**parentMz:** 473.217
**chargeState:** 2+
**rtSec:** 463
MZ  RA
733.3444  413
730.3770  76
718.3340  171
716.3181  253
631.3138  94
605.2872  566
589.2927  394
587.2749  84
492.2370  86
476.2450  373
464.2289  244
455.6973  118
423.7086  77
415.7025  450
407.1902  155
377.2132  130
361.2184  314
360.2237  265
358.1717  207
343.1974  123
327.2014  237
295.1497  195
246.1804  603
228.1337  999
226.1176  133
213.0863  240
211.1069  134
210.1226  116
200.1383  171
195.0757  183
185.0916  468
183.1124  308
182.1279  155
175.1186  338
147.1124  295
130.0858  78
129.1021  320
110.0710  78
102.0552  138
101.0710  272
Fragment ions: y1 +R 175.1186 | y3 +SV 361.2184 | y4 +D 476.2450 | y5 +E 605.2872 | y6 +Q 733.3444 | y7²⁺ +P 415.7025 | b2 +DP 213.0863 | y5-H2O 587.2749 | y6-NH3 716.3181 | y6-H2O²⁺ 358.1717 | y7-NH3²⁺ 407.1902 | b2-H2O 195.0757 | a2 185.0916 | internal-PQ 226.1176 | Imm-Q 101.0710 | Imm-E 102.0552
Putative IDs:
1) DPQEDSVR (prob. 99%)
Calculated monoisotopic mass: 944.4199 Da | Matched intensity: 46%

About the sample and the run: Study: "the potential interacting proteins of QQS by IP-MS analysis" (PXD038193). Taxonomy: Arabidopsis thaliana. Recorded for this sample: material: anthers; time: flower stage 12-15; genotype: QQS overexpression (35S:QQS-Flag); extract: anti-FLAG immunoprecipitation. The protein sample was treated with trypsin for digestion. Acquisition: HCD on LTQ.